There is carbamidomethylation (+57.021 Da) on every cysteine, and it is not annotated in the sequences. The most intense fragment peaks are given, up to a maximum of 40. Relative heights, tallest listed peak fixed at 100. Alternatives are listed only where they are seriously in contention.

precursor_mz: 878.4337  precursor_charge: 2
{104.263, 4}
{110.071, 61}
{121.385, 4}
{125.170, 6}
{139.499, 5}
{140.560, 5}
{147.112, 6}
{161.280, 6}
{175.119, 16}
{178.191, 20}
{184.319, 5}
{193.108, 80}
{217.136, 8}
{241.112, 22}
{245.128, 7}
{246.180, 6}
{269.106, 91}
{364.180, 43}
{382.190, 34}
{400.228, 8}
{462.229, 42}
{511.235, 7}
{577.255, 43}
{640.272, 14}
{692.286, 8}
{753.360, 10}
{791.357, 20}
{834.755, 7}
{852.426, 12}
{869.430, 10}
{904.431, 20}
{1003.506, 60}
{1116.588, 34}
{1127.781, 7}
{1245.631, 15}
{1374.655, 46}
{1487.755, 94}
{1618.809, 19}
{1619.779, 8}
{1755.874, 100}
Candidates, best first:
1) HMIEEIVLVDDASER [about even, 50%]
2) HMLEEIVLVDDASER [about even, 50%]
These differ only by I and L, which have the same mass.
Precursor neutral mass: 1754.853 Da
Annotation (best match):
1487.755: y13+
269.106: b2+
110.071: imm H
1003.506: y9+
1374.655: y12+
577.255: y5+
364.180: b3-H2O+
462.229: y4+
1116.588: y10+
382.190: b3+
241.112: a2+
791.357: y7+
904.431: y8+
1618.809: y14+
175.119: y1+
1245.631: y11+
640.272: b5+
852.426: b7+
753.360: b6+
869.430: precursor-H2O++
692.286: y6+
511.235: b4+

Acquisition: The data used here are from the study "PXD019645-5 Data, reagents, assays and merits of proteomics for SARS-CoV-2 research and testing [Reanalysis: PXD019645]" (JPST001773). Digestion of the proteins employed trypsin. Acquired on Orbitrap Fusion Lumos.